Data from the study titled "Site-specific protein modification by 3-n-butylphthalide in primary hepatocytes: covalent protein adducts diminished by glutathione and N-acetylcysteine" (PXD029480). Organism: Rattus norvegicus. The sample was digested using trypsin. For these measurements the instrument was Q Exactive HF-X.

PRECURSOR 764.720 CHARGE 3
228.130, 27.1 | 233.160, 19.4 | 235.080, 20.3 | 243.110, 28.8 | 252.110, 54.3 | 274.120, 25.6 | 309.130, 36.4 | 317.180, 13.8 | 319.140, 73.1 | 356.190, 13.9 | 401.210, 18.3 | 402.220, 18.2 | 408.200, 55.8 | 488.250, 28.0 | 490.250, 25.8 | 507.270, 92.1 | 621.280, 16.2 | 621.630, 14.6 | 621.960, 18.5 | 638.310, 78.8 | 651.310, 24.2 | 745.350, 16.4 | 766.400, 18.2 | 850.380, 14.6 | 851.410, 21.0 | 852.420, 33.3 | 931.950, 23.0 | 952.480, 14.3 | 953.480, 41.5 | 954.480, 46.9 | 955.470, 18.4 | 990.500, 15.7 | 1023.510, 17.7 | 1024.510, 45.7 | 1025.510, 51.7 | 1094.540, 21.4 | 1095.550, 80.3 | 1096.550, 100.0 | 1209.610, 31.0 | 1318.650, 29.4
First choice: NHGVVMPDANKENTLNQLVGAA
Certainty: 90%
Mods: none; Chemical formula: C96H158N30O33S; Calculated monoisotopic mass: 2291.1328 Da; Cleavages seen: 8 of 21; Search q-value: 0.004; Source protein: Methylmalonate-semialdehyde/malonate-semialdehyde dehydrogenase [acylating], mitochondrial (Aldh6a1, Q02253); Location: 288-309; Taxon: Rattus norvegicus; Measured neutral mass: 2291.138 Da; Peptide ends: one end was not made by the enzyme; Residues the ladder does not order: N1-H2, P7-D8, A9-Q17, V19-A22
Annotated peaks:
507.270: b5
638.310: b6
408.200: b4
252.110: b2
309.130: b3
490.250: b5-17
931.950: b17^2
235.080: b2-17
745.350: b14-18^2
621.280: b6-17
850.380: b8
317.180: y4